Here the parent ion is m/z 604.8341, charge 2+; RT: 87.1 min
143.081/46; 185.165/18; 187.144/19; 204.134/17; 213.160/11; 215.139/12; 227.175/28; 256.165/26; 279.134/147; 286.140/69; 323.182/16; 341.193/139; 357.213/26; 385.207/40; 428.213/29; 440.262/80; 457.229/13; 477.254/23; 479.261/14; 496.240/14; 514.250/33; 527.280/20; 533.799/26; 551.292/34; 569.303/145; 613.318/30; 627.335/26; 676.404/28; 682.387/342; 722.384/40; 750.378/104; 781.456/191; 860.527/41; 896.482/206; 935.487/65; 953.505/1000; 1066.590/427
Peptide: [+43.0058]-VLGDVIEVHGK
Confidence: 80%
Observed mass: 1207.654 Da
Peak assignments: 143.081: b1+, 185.165: int(VI-CO), 204.134: y2+, 213.160: int(VI), 256.165: b2+, 286.140: int(LGD), 323.182: y3-H2O+, 341.193: y3+, 385.207: int(LGDV), 428.213: b4+, 440.262: y4+, 457.229: int(DVIE), 477.254: y9++, 479.261: int(IEVH), 527.280: b5+, 533.799: y10++, 551.292: y5-H2O+, 569.303: y5+, 682.387: y6+, 781.456: y7+, 896.482: y8+, 935.487: y9-H2O+, 953.505: y9+, 1066.590: y10+

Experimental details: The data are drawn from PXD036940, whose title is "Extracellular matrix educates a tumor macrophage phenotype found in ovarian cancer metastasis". Derived from Homo sapiens. Sample details: clinical group: ovarian cancer metastasis; extract: ECM enrichment, urea solubilization, trypsin digest. The sample was digested using trypsin. The peptides were measured on Q Exactive.